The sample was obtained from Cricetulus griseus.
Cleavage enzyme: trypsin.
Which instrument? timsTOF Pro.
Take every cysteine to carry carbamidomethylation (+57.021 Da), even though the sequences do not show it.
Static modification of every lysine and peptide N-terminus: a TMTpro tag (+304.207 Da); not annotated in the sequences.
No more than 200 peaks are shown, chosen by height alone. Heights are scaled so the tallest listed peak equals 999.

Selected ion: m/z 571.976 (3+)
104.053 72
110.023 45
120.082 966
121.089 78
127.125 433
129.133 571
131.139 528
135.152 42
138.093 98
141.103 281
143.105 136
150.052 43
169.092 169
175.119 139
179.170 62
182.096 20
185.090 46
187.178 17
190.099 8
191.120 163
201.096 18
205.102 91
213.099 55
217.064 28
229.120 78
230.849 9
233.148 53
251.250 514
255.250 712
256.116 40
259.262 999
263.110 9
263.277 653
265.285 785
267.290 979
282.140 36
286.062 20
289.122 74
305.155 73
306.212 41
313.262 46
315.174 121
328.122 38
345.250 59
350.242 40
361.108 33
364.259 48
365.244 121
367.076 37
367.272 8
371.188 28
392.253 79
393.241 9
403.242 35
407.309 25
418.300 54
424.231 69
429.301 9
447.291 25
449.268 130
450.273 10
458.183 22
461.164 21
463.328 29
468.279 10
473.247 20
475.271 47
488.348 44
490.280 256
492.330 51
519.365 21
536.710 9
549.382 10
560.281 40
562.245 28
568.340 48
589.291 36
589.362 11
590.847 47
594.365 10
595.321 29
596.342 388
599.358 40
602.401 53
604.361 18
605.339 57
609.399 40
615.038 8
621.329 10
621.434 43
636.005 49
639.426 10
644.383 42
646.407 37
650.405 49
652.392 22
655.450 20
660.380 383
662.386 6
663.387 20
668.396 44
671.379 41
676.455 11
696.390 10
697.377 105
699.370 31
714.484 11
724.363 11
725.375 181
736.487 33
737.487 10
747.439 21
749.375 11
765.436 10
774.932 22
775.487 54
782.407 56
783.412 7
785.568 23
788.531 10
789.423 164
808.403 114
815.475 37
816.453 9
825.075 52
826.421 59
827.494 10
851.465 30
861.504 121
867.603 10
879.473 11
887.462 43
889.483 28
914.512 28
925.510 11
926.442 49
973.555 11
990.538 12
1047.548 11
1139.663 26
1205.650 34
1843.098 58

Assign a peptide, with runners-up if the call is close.
1. SGFETVEGLPAFR, probability 99%

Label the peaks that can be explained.
- y1, 175.119
- y4, 490.280
- y6, 660.380
- y7, 789.423
- b1, 392.253
- b2, 449.268
- b3, 596.342
- b4, 725.375
- b5, 826.421
- b6, 925.510
- y2-NH3, 305.155
- y4-NH3, 473.247
- b5-H2O, 808.403
- a3, 568.340
- imm. F, 120.082
- tag reporter, 127.125
- tag reporter, 129.133
- tag reporter, 131.139
- tag reporter, 135.152
- b2 iso1, 450.273

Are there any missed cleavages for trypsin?
No, none.